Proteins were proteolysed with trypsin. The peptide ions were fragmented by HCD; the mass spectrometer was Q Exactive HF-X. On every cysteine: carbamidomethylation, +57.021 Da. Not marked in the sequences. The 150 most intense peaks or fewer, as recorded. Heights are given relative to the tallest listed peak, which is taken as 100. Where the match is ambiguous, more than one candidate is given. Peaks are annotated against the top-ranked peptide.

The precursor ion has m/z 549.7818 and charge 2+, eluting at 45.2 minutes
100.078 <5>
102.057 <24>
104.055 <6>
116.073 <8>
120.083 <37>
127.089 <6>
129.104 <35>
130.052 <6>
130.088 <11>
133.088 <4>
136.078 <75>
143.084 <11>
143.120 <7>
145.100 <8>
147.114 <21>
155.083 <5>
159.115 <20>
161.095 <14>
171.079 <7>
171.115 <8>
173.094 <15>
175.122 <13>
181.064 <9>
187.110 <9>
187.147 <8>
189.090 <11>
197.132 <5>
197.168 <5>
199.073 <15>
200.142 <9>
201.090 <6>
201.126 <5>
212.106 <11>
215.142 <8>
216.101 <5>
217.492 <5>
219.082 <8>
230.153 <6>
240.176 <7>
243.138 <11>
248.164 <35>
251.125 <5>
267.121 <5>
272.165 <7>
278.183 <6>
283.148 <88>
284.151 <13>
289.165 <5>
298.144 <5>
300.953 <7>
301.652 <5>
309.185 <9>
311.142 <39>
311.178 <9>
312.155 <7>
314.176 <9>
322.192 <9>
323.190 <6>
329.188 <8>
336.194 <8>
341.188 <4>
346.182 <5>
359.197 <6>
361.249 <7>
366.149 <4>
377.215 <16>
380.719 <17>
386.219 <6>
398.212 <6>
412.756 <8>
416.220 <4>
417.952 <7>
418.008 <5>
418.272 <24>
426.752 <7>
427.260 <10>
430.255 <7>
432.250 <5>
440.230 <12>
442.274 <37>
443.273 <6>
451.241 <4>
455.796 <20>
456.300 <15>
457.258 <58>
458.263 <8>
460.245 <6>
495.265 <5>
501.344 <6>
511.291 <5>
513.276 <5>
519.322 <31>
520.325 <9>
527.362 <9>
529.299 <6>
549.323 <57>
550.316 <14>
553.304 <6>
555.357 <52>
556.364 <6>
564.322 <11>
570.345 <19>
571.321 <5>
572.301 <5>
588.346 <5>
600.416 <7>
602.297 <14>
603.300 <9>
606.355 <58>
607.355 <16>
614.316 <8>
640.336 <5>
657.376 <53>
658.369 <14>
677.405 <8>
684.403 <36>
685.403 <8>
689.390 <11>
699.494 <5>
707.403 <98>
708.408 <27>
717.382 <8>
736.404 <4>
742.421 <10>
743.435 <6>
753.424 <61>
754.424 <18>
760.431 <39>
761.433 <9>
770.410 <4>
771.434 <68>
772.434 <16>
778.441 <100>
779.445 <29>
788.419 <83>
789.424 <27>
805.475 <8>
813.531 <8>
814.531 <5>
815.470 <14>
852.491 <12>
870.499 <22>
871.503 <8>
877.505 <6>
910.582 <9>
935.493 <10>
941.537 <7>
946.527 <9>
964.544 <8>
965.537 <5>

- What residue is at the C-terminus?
  Residue: arginine (R).

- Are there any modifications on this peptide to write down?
  No, none.

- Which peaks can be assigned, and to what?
  283.148 is a2, 788.419 is y7, 136.078 is imm(Y), 457.258 is y4, 657.376 is y6, 311.142 is b2, 120.083 is imm(F), 789.424 is y7 isotope, 570.345 is y5, 175.122 is y1, 284.151 is a2 isotope, 440.230 is y4-NH3, 935.493 is y8, 329.188 is y6 2+, 458.263 is y4 isotope, 104.055 is imm(M), 289.165 is y2, 770.410 is y7-H2O

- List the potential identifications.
  YFMSLPANR
Confidence: 0.99